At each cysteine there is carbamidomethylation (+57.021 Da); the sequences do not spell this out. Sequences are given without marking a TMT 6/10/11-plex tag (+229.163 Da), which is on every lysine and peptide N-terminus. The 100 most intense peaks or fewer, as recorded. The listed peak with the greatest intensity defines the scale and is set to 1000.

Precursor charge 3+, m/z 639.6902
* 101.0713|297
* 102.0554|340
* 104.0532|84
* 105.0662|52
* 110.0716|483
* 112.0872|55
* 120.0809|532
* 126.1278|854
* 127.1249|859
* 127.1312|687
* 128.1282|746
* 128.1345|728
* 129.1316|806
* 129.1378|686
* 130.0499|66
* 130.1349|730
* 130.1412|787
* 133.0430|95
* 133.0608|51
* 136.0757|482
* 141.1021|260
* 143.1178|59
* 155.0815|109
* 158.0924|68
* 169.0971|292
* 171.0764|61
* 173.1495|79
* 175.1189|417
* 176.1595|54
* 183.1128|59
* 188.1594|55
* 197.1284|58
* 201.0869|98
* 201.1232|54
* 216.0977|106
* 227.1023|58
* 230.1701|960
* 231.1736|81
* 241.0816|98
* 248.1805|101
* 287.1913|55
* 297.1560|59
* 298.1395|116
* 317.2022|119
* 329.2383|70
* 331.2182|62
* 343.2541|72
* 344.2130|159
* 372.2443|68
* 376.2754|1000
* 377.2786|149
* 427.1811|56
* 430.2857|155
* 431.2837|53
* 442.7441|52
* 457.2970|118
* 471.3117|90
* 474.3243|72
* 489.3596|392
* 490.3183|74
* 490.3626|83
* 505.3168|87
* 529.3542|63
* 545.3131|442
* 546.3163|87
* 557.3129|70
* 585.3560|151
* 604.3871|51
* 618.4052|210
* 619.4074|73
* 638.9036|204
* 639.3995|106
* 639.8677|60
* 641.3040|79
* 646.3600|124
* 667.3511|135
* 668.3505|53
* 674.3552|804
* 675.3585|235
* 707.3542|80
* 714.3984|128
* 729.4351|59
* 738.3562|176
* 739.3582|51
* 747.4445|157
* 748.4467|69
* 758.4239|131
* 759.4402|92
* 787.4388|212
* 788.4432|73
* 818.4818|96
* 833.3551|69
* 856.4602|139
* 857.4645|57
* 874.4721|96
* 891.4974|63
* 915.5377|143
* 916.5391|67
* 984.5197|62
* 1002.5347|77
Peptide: SLDEISQPAQ[Deamidated]ELK [very high]
PTMs: deamidation on Q10; Monoisotopic mass: 1916.0508 Da; Matched intensity: 68%; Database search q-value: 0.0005; Taxon: Homo sapiens; Precursor neutral mass: 1916.049 Da; Residues the ladder does not order: none
Assignments:
101.07,imm. Q
102.06,imm. E
126.13,reporter ion
127.12,reporter ion
127.13,reporter ion
128.13,reporter ion
128.13,reporter ion
129.13,reporter ion
129.14,reporter ion
130.13,reporter ion
130.14,reporter ion
230.17,whole tag
231.17,whole tag iso1
297.16,internal QPA
298.14,internal PAQ[Deamidated]
317.20,b1
376.28,y1
377.28,y1 iso1
427.18,internal PAQ[Deamidated]E
430.29,b2
489.36,y2
490.36,y2 iso1
545.31,b3
546.32,b3 iso1
618.41,y3
619.41,y3 iso1
646.36,a4
674.36,b4
675.36,b4 iso1
729.44,y4-H2O
747.44,y4
748.45,y4 iso1
759.44,a5
787.44,b5
788.44,b5 iso1
818.48,y5
856.46,b6-H2O
857.46,b6-H2O iso1
874.47,b6
915.54,y6
916.54,y6 iso1
984.52,b7-H2O
1002.53,b7

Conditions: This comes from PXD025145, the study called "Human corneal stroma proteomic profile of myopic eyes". organism=Homo sapiens. Conditions of this sample: run type: fraction series; material: corneal stroma tissue (surgical lenticule); clinical group: myopia; tmt channels: low myopia (3 pools) and high myopia (3 pools); fraction: fraction 5. The peptides result from digestion with trypsin. The peptide ions were fragmented by HCD; the mass spectrometer was Q Exactive.